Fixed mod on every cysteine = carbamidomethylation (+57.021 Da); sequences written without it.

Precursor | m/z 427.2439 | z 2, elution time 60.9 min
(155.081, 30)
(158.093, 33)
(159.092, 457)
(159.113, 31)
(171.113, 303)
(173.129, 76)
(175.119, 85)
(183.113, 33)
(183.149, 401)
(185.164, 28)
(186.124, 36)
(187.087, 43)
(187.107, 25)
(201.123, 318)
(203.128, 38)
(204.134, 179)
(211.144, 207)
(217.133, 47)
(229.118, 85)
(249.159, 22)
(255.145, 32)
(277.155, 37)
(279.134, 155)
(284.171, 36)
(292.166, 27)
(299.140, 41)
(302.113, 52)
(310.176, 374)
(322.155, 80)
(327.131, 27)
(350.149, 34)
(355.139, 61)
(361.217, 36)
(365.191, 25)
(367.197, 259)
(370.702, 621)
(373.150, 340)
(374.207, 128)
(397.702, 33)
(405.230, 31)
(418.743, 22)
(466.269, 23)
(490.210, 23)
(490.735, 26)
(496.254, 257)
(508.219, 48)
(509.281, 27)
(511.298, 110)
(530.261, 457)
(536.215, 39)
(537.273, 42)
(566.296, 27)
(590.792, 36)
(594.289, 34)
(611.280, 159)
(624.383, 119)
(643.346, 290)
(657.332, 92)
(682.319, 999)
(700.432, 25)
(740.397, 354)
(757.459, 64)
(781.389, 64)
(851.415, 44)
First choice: IPIYYGK
Conf.: 99%
Mods: none | Calculated mass: 852.4745 Da | Mass error: -1.5 ppm | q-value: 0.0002 | Protein: Dihydrolipoyl dehydrogenase (lpdA, O66945) | Protein positions: 107-113 | Species: Aquifex aeolicus | Neutral mass: 852.473 Da
Annotated peaks: a2+ 183.149, y2-H2O+ 186.124, y2-NH3+ 187.107, y2+ 204.134, b2+ 211.144, y3+ 367.197, y6++ 370.702, int(PIY) 374.207, y4+ 530.261, int(PIYY) 537.273, int(PIYYG) 594.289, y5+ 643.346, y6+ 740.397
Looks chimeric with: AVADWYK [z=2] - b2+ 171.113, y2+ 310.176, y3+ 496.254, y4+ 611.280, y5+ 682.319, y6+ 781.389

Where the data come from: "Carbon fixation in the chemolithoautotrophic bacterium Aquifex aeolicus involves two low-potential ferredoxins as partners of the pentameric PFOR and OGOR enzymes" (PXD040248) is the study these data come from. The sample was prepared from Aquifex aeolicus. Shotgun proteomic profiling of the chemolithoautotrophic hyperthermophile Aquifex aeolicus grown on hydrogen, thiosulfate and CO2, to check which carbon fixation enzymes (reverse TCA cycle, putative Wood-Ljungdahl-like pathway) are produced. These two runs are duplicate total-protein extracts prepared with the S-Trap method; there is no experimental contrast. Conditions of this sample: strain: VF5; material: cells; medium: SME mineral medium with thiosulfate under H2/CO2; time: late exponential phase; extract: total protein extract (5% SDS), S-Trap digestion. Digestion of the proteins employed trypsin. Acquisition details: instrument Q Exactive, fragmentation HCD.